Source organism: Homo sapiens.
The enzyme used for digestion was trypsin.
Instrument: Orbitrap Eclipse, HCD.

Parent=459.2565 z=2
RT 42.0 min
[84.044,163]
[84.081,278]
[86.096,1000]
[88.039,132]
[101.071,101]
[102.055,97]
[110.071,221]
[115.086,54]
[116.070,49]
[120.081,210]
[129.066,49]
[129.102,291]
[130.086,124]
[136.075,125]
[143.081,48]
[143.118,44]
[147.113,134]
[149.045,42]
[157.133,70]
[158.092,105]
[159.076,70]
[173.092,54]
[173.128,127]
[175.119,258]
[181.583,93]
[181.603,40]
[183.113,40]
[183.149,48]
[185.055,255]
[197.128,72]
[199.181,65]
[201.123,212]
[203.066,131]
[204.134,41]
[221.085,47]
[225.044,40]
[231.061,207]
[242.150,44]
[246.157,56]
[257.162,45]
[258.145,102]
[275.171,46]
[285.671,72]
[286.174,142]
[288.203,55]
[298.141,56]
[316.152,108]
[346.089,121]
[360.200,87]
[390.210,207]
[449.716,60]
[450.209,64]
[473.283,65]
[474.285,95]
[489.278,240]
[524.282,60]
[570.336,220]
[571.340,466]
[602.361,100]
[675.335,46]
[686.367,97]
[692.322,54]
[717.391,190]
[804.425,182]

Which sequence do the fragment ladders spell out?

The precursor, m/z 459.2565 with charge state 2+, has neutral mass 916.498 Da.

y-ion ladder, read starting at the C-terminus, from H2O plus a proton (19.018):
y1 175.119: +156.101 = R
y 390.210: +215.091 = a gap, perhaps N + T, or Q + S
y 489.278: +99.068 = V
y 602.361: +113.083 = L/I
y 717.391: +115.030 = D
y 804.425: +87.034 = S
From the last y ion to the intact peptide (MH+): 113.08 = L/I

Start at 1.007 (a proton) and follow the b series from the N-terminus:
b2 201.123: +200.116 = a gap, perhaps L/I + S, or T + V
b3 316.152: +115.029 = D

These steps get as far as LSDLV<215.091>R, leaving the gaps open. L is written for L/I.

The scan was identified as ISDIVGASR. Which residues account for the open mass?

215.091 = GAS (calculated 215.091)
Total: 916.498 Da calculated, 916.498 Da from the precursor.

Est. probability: 0.99
Peak identities:
86.10	imm. L/I
175.12	y1
489.28	y5
201.12	b2
390.21	y4
717.39	y7
804.43	y8
88.04	imm. D
173.13	a2
316.15	b3
158.09	y1-NH3
602.36	y6
298.14	b3-H2O
183.11	b2-H2O